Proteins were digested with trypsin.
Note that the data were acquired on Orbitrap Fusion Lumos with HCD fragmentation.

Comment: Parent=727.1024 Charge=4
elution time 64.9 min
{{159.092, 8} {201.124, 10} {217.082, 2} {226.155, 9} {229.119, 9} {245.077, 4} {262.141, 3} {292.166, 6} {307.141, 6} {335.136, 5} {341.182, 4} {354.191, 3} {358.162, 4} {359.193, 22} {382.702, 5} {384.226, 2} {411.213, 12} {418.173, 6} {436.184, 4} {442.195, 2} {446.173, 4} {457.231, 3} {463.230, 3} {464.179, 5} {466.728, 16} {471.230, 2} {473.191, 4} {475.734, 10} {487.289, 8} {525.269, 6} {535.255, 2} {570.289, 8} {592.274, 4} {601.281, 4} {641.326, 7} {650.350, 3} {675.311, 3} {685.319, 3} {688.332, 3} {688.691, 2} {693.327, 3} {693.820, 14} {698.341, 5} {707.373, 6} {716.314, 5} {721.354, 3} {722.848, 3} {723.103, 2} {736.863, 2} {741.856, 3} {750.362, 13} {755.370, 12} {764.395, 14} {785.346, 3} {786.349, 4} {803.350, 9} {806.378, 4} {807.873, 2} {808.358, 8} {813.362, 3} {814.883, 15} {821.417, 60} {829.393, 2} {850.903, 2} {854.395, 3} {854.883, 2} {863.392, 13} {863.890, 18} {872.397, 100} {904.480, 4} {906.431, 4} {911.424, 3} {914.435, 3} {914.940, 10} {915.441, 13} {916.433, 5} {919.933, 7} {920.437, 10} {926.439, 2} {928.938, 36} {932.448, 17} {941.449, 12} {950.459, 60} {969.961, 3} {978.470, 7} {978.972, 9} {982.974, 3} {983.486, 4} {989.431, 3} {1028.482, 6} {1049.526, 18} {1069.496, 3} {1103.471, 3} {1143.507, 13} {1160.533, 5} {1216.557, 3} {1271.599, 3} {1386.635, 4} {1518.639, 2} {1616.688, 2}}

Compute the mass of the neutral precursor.
2904.380 Da [(m/z − 1.00728) × 4].

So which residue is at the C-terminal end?
Lysine, written K.

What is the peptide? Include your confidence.
KPSAGEAGGWSDKDLEDIVEGGGYKPDK
Reliability: 99%

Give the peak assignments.
262.14 is y2 | 359.19 is y3 | 487.29 is y4 | 650.35 is y5 | 707.37 is y6 | 354.19 is y6²⁺ | 764.40 is y7 | 382.70 is y7²⁺ | 821.42 is y8 | 411.21 is y8²⁺ | 950.46 is y9 | 475.73 is y9²⁺ | 1049.53 is y10 | 525.27 is y10²⁺ | 982.97 is y18²⁺ | 926.44 is y27³⁺ | 226.16 is b2 | 384.23 is b4 | 570.29 is b6 | 641.33 is b7 | 698.34 is b8 | 755.37 is b9 | 941.45 is b10 | 471.23 is b10²⁺ | 1028.48 is b11 | 1143.51 is b12 | 1271.60 is b13 | 1386.64 is b14 | 693.82 is b14²⁺ | 750.36 is b15²⁺ | 814.88 is b16²⁺ | 872.40 is b17²⁺ | 928.94 is b18²⁺ | 978.47 is b19²⁺ | 920.44 is b27³⁺ | 341.18 is y3-H2O | 932.45 is y9-H2O | 466.73 is y9-H2O²⁺ | 741.86 is b15-NH3²⁺ | 806.38 is b16-NH3²⁺ | 863.39 is b17-H2O²⁺ | 863.89 is b17-NH3²⁺ | 919.93 is b18-H2O²⁺ | 969.96 is b19-NH3²⁺ | 722.85 is precursor-NH3⁴⁺ | 201.12 is int(DL-CO) | 217.08 is int(ED-CO) | 229.12 is int(DL) | 245.08 is int(ED) | 292.17 is int(YK) | 335.14 is int(GGGY) | 358.16 is int(DLE) | 442.20 is int(PSAGE) | 457.23 is int(EDIV) | 473.19 is int(DLED) | 159.09 is imm(W) | 723.10 is precursor-NH3⁴⁺ iso1 | 978.97 is b19²⁺ iso1

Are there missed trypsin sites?
1, on the C-terminal side of K13.

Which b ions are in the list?
b2, b4, b6, b7, b8, b9, b10, b11, b12, b13, b14, b15, b16, b17, b18, b19 and b27.

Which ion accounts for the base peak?
At m/z 872.397: b17²⁺, corresponding to the first 17 residues (KPSAGEAGGWSDKDLED), charge 2+.

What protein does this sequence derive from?
CD99 antigen-like protein 2 (Cd99l2, Q8BIF0), residues 112 to 139.